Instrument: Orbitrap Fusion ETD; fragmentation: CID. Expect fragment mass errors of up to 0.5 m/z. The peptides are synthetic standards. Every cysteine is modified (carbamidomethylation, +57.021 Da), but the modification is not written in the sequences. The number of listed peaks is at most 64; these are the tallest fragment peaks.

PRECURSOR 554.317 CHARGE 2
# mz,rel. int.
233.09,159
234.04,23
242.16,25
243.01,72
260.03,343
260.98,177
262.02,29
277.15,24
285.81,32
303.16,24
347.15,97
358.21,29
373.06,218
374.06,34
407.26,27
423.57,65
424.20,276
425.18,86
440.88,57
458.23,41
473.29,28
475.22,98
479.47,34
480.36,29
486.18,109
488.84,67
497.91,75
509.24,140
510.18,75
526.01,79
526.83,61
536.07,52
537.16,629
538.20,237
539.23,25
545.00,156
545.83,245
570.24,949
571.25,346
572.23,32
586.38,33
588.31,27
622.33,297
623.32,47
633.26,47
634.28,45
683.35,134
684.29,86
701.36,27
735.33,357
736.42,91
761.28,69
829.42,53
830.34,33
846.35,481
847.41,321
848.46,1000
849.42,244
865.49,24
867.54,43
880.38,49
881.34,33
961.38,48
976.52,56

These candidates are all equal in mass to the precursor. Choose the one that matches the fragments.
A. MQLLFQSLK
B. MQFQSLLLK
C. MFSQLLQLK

MQLLFQSLK, labeled A. How many b and y ions does each candidate match? 14 for A, 12 for B and 6 for C.

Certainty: almost certain
Peak annotations: y7 at 848.46, y6 at 735.33, b2 or y2 at 260.03, y5 at 622.33, y7 M+1 at 849.42, b3 at 373.06, parent-18(2+) at 545.00, b4 at 486.18, y4 at 475.22, y3 at 347.15, y6 M+1 at 736.42, b2-17 at 243.01, b6 at 761.28, y8 at 976.52, b8 at 961.38, y5 M+1 at 623.32, b5 at 633.26, b3 M+1 at 374.06